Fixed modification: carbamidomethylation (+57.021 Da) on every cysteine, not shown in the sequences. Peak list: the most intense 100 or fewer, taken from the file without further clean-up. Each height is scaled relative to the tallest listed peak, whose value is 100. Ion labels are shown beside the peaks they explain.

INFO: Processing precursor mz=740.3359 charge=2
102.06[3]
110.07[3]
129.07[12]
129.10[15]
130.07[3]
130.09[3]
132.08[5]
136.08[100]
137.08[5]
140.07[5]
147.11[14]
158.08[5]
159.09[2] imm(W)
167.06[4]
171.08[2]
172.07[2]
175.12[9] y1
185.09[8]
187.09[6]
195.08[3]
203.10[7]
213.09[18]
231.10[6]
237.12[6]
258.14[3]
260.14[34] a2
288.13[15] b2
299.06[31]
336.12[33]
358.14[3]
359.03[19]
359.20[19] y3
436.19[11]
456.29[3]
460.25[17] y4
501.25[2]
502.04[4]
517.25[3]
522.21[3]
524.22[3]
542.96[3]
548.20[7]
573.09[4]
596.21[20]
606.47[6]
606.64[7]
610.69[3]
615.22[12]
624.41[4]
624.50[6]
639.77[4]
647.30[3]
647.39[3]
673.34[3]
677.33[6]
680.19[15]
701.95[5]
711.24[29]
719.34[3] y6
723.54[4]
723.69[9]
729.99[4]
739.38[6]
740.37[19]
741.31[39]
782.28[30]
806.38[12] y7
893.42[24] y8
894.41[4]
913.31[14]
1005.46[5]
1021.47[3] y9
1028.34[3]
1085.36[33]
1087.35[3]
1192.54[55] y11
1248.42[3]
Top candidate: TWGNQSSCVTPSR
Estimated confidence: 0.99
Competing matches: none in contention
Mods: only the fixed ones | Elemental formula: C60H94N20O22S | Monoisotopic mass: 1478.6572 Da | Matched intensity: 23% | Cleavages seen: 8 of 12 | Source protein: Uncharacterized protein (Tb11.01.0280, Q384J2) | Neutral mass: 1478.657 Da

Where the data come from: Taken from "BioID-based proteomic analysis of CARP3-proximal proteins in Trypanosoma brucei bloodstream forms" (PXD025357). Biological source: Trypanosoma brucei. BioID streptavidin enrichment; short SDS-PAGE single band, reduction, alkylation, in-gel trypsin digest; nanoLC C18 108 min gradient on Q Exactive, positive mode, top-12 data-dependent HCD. Sample details: material: cells; time: bloodstream form. Digestion of the proteins employed trypsin. Instrument used: Q Exactive. The peak lists were processed by MaxQuant, which moves fragments of known charge to their 1+ m/z.